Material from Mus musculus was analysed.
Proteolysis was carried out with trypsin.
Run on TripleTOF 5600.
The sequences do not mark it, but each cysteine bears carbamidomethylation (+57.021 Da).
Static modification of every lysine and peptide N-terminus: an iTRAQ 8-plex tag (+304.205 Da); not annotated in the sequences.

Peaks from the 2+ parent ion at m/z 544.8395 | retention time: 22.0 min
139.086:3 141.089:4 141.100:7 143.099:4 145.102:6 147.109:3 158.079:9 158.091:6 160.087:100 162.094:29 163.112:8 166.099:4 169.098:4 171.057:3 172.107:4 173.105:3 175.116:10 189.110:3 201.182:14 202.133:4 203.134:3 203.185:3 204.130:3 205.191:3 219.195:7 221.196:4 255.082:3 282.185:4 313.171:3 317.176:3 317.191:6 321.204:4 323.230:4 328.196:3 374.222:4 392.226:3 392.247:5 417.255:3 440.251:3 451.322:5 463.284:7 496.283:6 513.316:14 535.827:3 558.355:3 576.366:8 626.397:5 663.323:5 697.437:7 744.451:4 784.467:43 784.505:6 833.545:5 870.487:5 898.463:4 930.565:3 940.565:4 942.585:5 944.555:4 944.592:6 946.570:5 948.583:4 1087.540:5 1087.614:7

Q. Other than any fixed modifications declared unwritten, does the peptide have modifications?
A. None.

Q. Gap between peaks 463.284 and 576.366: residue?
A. The spacing of 113.082 matches leucine or isoleucine (L/I), whose residue mass is 113.084.

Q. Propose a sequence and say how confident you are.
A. SALPALGR
Probability correct: 99%

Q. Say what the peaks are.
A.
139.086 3 unknown
141.089 4 unknown
141.100 7 unknown
143.099 4 unknown
145.102 6 unknown
147.109 3 unknown
158.079 9 unknown
158.091 6 y1-NH3
160.087 100 unknown
162.094 29 unknown
163.112 8 unknown
166.099 4 unknown
169.098 4 unknown
171.057 3 unknown
172.107 4 unknown
173.105 3 unknown
175.116 10 y1
189.110 3 unknown
201.182 14 unknown
202.133 4 unknown
203.134 3 unknown
203.185 3 unknown
204.130 3 unknown
205.191 3 unknown
219.195 7 unknown
221.196 4 unknown
255.082 3 unknown
282.185 4 unknown
313.171 3 unknown
317.176 3 unknown
317.191 6 unknown
321.204 4 unknown
323.230 4 unknown
328.196 3 y3-NH3
374.222 4 unknown
392.226 3 unknown
392.247 5 b1
417.255 3 unknown
440.251 3 unknown
451.322 5 unknown
463.284 7 b2
496.283 6 y5-NH3
513.316 14 y5
535.827 3 precursor-H2O++
558.355 3 b3-H2O
576.366 8 b3
626.397 5 y6
663.323 5 unknown
697.437 7 y7
744.451 4 b5
784.467 43 unknown
784.505 6 unknown
833.545 5 unknown
870.487 5 unknown
898.463 4 unknown
930.565 3 unknown
940.565 4 unknown
942.585 5 unknown
944.555 4 unknown
944.592 6 unknown
946.570 5 unknown
948.583 4 unknown
1087.540 5 unknown
1087.614 7 unknown